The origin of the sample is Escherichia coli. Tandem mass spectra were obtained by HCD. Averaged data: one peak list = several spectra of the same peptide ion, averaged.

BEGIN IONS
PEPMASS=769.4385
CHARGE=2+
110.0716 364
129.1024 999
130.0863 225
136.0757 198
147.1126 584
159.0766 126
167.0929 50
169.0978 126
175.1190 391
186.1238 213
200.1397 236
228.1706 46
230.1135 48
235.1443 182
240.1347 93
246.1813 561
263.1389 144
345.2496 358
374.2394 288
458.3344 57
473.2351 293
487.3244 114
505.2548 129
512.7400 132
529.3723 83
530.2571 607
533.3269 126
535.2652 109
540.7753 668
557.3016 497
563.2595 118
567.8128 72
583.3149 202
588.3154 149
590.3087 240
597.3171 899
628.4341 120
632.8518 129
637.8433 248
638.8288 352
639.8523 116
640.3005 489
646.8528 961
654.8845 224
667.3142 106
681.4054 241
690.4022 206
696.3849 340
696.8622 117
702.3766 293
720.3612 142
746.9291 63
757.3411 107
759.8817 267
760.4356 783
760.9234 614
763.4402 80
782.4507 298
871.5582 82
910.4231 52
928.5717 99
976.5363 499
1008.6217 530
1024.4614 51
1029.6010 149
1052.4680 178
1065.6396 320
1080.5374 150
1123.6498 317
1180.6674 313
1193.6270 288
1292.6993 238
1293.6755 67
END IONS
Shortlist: {"SAAK[Carboxymethyl]NHKDVAIVVK": "confident"}
Protein: Bifunctional purine biosynthesis protein PurH (purH, P15639)
Residues: 136-149
Taxon: Escherichia coli
Residues the ladder does not order: S1-A2, K4-N5, K7-D8
Ions assigned: y1 = 147.1126, y2 = 246.1813, y3 = 345.2496, y4 = 458.3344, y5 = 529.3723, y6 = 628.4341, y8 = 871.5582, y9 = 1008.6217, y11 2+ = 654.8845, y12 2+ = 690.4022, b2 = 159.0766, b3 = 230.1135, b5 = 530.2571, b6 = 667.3142, b9 2+ = 505.2548, b10 = 1080.5374, b10 2+ = 540.7753, b11 = 1193.6270, b11 2+ = 597.3171, b12 = 1292.6993, b12 2+ = 646.8528, b13 2+ = 696.3849, y1-H2O = 129.1024, y1-NH3 = 130.0863, y2-H2O = 228.1706, y12-H2O 2+ = 681.4054, b11-H2O 2+ = 588.3154, b12-H2O 2+ = 637.8433, parent-H2O 2+ = 760.4356, parent-NH3 2+ = 760.9234, immonium H = 110.0716